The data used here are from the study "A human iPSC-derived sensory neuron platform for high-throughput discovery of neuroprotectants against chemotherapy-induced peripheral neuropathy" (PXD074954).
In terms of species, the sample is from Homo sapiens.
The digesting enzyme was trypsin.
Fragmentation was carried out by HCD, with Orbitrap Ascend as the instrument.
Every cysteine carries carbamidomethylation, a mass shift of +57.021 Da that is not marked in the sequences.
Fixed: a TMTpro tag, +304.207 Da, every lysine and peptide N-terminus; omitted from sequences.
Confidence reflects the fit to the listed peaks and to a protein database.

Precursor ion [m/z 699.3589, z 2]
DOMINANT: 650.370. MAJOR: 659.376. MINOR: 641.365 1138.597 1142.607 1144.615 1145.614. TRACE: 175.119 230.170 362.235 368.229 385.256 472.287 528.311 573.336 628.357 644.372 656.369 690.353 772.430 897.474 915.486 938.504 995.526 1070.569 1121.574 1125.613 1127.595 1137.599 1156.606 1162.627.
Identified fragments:
m/z 175.119: y(1)
m/z 362.235: b(1)
m/z 368.229: y(3)-NH3
m/z 385.256: y(3)
m/z 472.287: y(4)
m/z 528.311: b(3)-H3PO4
m/z 573.336: y(5)
m/z 644.372: y(6)
m/z 650.370: precursor-H3PO4++
m/z 656.369: b(4)-H3PO4
m/z 690.353: precursor-H2O++
m/z 772.430: y(7)
m/z 915.486: b(7)-H3PO4
m/z 938.504: y(9)-H3PO4
m/z 1125.613: b(9)-H3PO4
Plausible peptides:
1. GPS[Phospho]QATSPIR (0.99)
Chemical formula: C50[13C]7H98N15[15N]2O21P | Calculated monoisotopic mass: 1396.7036 Da | Error: -0.3 ppm | Matched intensity: 64% | Bonds covered: 7 of 9 | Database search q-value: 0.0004 | Residues whose order the peaks leave open: P2-S3, P8-I9